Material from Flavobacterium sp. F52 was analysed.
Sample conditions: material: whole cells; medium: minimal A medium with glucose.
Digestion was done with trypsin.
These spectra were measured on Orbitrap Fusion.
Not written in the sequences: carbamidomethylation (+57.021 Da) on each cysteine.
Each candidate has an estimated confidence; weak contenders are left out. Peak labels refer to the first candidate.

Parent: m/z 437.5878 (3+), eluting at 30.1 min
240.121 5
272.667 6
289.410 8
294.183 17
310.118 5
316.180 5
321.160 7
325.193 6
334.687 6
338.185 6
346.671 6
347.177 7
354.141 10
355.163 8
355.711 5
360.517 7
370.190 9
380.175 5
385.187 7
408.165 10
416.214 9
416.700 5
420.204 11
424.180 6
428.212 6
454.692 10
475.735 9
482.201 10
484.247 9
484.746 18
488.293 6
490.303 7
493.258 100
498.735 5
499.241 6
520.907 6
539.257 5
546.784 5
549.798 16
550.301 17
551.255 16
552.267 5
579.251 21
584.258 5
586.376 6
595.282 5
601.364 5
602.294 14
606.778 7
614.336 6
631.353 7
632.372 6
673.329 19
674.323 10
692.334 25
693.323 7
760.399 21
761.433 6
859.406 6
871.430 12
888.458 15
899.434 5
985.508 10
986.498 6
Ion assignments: y2 at 294.18 | y4(2+) at 272.67 | y5 at 631.35 | y5(2+) at 316.18 | y6 at 760.40 | y7 at 888.46 | y8 at 985.51 | y8(2+) at 493.26 | y9(2+) at 549.80 | y5-NH3 at 614.34 | y7-NH3 at 871.43 | y8-H2O(2+) at 484.25 | y8-NH3(2+) at 484.75 | internal-ESH at 354.14 | internal-PQE at 355.16 | internal-QESH at 482.20 | internal-PQESH at 579.25 | internal-PQESHI at 692.33 | y9(2+) isotope at 550.30
Proposed sequence: IVIPQESHIFK
Est. probability: 99%
PTMs: none
Elemental formula: C62H99N15O16
Theoretical neutral mass: 1309.7394 Da
Explained intensity: 51%
Observed mass: 1309.742 Da